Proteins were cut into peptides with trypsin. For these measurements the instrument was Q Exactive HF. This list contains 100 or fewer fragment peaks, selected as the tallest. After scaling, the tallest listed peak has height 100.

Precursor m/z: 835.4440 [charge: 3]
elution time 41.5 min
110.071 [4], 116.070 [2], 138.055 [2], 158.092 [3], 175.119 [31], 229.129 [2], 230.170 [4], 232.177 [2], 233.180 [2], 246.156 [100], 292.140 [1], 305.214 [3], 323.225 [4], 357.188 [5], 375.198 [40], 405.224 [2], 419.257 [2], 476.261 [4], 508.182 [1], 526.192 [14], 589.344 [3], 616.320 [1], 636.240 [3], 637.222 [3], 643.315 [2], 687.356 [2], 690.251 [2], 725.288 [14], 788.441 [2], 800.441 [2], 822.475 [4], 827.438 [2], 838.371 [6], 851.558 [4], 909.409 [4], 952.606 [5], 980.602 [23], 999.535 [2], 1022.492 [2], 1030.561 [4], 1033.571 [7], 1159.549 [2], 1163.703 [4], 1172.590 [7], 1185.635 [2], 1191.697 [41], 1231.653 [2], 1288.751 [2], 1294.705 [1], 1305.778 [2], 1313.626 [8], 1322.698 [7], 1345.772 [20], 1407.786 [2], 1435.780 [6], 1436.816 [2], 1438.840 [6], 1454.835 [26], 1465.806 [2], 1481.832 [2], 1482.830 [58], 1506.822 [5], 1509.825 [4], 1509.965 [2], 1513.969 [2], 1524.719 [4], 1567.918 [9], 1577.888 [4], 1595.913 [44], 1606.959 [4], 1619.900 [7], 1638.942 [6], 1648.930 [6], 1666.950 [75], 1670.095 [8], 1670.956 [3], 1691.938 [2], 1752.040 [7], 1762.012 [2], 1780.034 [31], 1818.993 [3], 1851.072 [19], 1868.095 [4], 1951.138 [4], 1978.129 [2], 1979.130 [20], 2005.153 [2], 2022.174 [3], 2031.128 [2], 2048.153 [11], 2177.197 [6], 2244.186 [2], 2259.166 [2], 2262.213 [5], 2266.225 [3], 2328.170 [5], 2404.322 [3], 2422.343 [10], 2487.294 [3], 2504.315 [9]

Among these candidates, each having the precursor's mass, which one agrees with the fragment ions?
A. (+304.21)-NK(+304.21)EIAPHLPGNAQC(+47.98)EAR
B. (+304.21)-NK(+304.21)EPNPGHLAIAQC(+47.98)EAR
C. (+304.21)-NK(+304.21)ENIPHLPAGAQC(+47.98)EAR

B, sequence (+304.21)-NK(+304.21)EPNPGHLAIAQC(+47.98)EAR.

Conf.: probable, 90%
Annotated peaks: y(1)+ = 175.119, y(2)+ = 246.156, y(3)+ = 375.198, y(4)+ = 526.192, y(6)+ = 725.288, y(7)+ = 838.371, y(8)+ = 909.409, y(9)+ = 1022.492, y(10)+ = 1159.549, y(12)+ = 1313.626, y(14)+ = 1524.719, b(1)+ = 419.257, b(2)+ = 851.558, b(3)+ = 980.602, b(5)+ = 1191.697, b(6)+ = 1288.751, b(7)+ = 1345.772, b(8)+ = 1482.830, b(9)+ = 1595.913, b(10)+ = 1666.950, b(11)+ = 1780.034, b(12)+ = 1851.072, b(13)+ = 1979.130, b(15)+ = 2259.166, y(1)-NH3+ = 158.092, y(2)-NH3+ = 229.129, y(3)-H2O+ = 357.188, y(4)-H2O+ = 508.182, y(5)-H2O+ = 636.240, y(5)-NH3+ = 637.222, b(8)-NH3+ = 1465.806, b(10)-H2O+ = 1648.930, b(11)-H2O+ = 1762.012, a(3)+ = 952.606, a(5)+ = 1163.703, a(8)+ = 1454.835, a(9)+ = 1567.918, a(11)+ = 1752.040, a(13)+ = 1951.138, precursor+ = 2504.315, internal PGH = 292.140, internal PGHL = 405.224, internal PGHLA = 476.261, internal PGHLAI = 589.344, internal PNPGHL = 616.320, imm H = 110.071, intact tag = 305.214